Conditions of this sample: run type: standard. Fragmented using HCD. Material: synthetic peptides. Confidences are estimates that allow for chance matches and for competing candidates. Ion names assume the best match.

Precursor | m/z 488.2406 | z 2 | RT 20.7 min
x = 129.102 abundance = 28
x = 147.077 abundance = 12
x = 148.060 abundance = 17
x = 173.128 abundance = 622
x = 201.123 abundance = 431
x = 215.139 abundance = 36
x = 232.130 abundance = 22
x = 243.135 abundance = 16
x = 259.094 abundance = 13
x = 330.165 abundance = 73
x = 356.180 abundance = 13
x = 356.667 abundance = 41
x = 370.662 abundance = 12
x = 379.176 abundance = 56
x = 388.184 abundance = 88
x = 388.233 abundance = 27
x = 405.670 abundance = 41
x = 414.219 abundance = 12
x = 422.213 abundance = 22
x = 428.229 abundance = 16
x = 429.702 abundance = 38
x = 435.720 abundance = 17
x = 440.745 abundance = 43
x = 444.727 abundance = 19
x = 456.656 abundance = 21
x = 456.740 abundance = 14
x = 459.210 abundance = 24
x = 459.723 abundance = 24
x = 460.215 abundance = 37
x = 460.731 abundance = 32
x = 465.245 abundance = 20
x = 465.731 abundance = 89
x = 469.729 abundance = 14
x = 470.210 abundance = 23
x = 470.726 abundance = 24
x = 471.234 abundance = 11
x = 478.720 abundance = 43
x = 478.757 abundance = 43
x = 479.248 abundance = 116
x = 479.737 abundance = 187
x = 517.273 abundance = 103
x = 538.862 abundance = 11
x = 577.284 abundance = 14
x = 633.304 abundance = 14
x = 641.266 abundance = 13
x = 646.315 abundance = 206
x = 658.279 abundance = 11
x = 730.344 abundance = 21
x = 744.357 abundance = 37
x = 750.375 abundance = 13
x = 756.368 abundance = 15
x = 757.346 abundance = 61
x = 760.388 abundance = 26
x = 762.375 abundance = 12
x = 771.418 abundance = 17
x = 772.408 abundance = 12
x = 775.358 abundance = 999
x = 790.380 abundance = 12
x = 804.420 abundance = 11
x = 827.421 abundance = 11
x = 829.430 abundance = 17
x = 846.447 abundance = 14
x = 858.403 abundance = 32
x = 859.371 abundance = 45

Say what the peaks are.
232.130	y2
388.233	y3
517.273	y4
646.315	y5
775.358	y6
388.184	y6^2
444.727	y7^2
201.123	b2
330.165	b3
459.210	b4
744.357	b6
858.403	b7
429.702	b7^2
757.346	y6-18
379.176	y6-18^2
435.720	y7-18^2
173.128	a2
215.139	int. IE-28
243.135	int. IE
259.094	int. EE

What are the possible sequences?
SIEEERNV
Certainty: 0.99

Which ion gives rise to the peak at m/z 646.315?
m/z 646.315 is labelled y5, which refers to the last 5 residues (EERNV), charge 1+.

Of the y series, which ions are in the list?
y2, y3, y4, y5, y6 and y7.

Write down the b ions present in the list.
b2, b3, b4, b6 and b7.